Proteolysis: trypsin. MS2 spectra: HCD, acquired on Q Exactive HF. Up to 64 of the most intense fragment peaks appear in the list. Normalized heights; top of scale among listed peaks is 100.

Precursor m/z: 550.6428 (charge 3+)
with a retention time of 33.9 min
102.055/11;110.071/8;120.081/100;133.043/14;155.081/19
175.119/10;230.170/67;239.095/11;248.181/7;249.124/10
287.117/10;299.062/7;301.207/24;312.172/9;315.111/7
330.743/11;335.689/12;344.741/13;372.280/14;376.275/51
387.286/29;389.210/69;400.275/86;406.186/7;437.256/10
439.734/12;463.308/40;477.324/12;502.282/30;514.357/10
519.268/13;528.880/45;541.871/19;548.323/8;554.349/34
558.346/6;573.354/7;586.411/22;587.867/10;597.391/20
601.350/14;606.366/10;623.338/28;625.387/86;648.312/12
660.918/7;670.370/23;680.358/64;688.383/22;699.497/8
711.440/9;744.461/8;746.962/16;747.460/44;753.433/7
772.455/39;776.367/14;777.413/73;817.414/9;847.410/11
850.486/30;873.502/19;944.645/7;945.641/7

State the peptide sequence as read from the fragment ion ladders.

Neutral mass 1648.907 Da (precursor m/z 550.6428, 3+).

y series, reading in from the C-terminus, initial value water plus a proton (19.018):
y1 376.275: +357.257 = K(+229.16)
y2 463.308: +87.033 = S
y3 623.338: +160.030 = C(+57.02)
y4 680.358: +57.020 = G
y5 777.413: +97.055 = P
Remaining mass between the last y ion and MH+: 872.50 = a gap that this step does not resolve

b ladder as read from the N-terminus, with a proton (1.007) as the base:
b1 301.207: +300.200 = A with the terminal +229.16
b2 400.275: +99.068 = V
b4 554.349: +154.074 = tentatively G + P, order unknown
b5 625.387: +71.038 = A
b6 772.455: +147.068 = F
b7 873.502: +101.047 = T

The steps fix [TMT6plex]-AV[154.074 Da]AFTPGC[Carbamidomethyl]SK[TMT6plex], where a mass stands for residues that they leave open.

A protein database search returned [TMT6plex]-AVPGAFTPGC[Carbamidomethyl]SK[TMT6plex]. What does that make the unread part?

154.074: PG, 154.074 by calculation
Peptide mass: 1648.901 Da (calculated).

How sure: 0.99
Identified fragments: 120.08 -> imm F | 400.28 -> b2+ | 625.39 -> b5+ | 777.41 -> y5+ | 389.21 -> y5++ | 230.17 -> cleaved tag | 680.36 -> y4+ | 376.28 -> y1+ | 463.31 -> y2+ | 772.46 -> b6+ | 554.35 -> b4+ | 623.34 -> y3+ | 301.21 -> b1+ | 597.39 -> a5+ | 873.50 -> b7+ | 155.08 -> internal-PG | 372.28 -> a2+ | 133.04 -> imm C(cam) | 439.73 -> y6++ | 249.12 -> internal-FT | 312.17 -> y3++ | 744.46 -> a6+ | 315.11 -> internal-PGC[Carbamidomethyl]